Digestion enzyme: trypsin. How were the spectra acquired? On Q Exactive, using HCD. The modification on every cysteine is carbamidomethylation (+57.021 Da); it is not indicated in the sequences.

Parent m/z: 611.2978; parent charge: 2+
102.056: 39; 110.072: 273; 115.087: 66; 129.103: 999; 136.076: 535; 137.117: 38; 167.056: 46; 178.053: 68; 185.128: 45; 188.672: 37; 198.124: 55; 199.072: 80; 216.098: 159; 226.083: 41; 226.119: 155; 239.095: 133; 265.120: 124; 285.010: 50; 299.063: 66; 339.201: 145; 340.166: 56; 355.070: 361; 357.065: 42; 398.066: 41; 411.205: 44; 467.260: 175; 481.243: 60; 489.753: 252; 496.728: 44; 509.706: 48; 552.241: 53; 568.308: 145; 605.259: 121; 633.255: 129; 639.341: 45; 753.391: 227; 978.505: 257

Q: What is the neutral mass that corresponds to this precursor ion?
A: That works out to 1220.581 Da: (m/z − 1.00728) × 2.

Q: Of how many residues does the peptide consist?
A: It contains 12 residues.

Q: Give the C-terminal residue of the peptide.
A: Arginine, written R.

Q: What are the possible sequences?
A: NEPQNATGAPGR[Label:13C(6)15N(4)] (confidence 0.99)

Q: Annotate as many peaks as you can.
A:
  102.056 imm(E)
  185.128 y1
  216.098 a2
  226.083 b2-H2O
  226.119 GAP internal
  339.201 y3
  467.260 y5
  481.243 y10-NH3²⁺
  489.753 y10²⁺
  568.308 y6
  639.341 y7
  753.391 y8
  978.505 y10

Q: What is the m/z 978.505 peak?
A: m/z 978.505 represents y10, namely the last 10 residues (PQNATGAPGR), charge 1+.

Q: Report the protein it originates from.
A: Ras-related protein Rab-5C (RAB5C, P51148, Homo sapiens), residues 185 to 196.